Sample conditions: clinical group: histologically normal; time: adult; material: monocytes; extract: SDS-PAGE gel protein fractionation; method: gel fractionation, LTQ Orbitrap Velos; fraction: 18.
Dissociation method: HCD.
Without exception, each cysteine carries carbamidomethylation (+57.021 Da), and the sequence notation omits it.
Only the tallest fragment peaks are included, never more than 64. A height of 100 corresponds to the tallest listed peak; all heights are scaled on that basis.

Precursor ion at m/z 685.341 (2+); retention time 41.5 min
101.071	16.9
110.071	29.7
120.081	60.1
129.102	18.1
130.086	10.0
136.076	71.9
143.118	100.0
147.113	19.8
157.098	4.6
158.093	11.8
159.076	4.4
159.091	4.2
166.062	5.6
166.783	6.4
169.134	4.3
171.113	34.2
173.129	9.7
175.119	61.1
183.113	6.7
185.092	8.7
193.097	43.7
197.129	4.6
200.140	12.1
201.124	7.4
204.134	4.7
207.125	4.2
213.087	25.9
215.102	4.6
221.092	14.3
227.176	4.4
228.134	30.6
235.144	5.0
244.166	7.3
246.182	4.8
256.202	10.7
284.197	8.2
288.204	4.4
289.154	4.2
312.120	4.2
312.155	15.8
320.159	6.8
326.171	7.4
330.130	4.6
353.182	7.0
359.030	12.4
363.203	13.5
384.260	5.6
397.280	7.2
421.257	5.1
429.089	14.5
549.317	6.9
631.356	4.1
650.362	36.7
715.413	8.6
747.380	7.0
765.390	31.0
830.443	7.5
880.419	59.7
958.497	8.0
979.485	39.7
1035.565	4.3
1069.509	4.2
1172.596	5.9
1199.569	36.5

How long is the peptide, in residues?
Residues: 12.

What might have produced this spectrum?
AVGYVDDTQFVR
Posterior probability: 0.99
Not ruled out: nothing close

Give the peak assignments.
175.119 -> y1+ | 421.257 -> y3+ | 549.317 -> y4+ | 650.362 -> y5+ | 765.390 -> y6+ | 880.419 -> y7+ | 979.485 -> y8+ | 1199.569 -> y10+ | 171.113 -> b2+ | 228.134 -> b3+ | 158.093 -> y1-NH3+ | 747.380 -> y6-H2O+ | 143.118 -> a2+ | 200.140 -> a3+ | 129.102 -> internal VG-CO | 157.098 -> internal VG | 193.097 -> internal GY-CO | 215.102 -> internal VD | 221.092 -> internal GY | 320.159 -> internal VGY | 330.130 -> internal VDD | 101.071 -> Imm-Q | 120.081 -> Imm-F | 136.076 -> Imm-Y